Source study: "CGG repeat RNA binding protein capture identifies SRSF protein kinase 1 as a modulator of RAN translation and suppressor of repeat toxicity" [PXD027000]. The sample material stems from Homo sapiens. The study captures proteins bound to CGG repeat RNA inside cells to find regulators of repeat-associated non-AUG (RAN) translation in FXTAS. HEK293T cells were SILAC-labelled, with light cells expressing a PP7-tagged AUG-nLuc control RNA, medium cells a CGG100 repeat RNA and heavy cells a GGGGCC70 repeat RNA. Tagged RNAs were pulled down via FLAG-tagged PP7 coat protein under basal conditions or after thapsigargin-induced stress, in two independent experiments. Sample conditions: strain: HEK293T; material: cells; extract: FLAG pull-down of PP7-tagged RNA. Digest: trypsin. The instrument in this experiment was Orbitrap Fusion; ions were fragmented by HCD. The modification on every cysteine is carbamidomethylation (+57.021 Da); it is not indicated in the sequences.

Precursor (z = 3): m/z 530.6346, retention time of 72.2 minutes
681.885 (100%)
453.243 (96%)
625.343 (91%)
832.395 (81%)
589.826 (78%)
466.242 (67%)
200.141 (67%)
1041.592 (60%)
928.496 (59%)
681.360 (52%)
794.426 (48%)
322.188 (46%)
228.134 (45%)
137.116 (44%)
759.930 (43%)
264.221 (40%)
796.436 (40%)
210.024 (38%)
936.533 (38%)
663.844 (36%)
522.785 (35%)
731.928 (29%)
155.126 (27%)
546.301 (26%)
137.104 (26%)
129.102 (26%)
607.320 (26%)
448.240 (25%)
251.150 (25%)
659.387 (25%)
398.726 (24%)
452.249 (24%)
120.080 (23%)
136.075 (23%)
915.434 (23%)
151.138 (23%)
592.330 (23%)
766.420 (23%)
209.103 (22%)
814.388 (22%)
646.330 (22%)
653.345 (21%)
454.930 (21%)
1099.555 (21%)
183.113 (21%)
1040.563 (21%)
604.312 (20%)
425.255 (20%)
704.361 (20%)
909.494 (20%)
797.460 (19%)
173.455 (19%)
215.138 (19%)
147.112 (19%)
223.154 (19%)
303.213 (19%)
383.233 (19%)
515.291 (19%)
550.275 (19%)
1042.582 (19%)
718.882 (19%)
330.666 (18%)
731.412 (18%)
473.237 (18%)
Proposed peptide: AGVLAHLEEER[Label:13C(6)]DLK[Label:2H(4)] (prob. 99%)
Mods: a heavy SILAC label on R11 and a SILAC label on K14; Molecular formula: C62[13C]6H110[2H]4N20O23; Theoretical neutral mass: 1588.8818 Da; Explained intensity: 33%; Measured neutral mass: 1588.882 Da
Peak assignments:
- y1, 151.138
- a3, 200.141
- b3, 228.134
- y2, 264.221
- LAH internal, 322.188
- y9++, 589.826
- y10++, 625.343
- b12++, 663.844
- y11++, 681.885
- y12++, 731.412
- y13++, 759.930
- y7, 928.496
- y8, 1041.592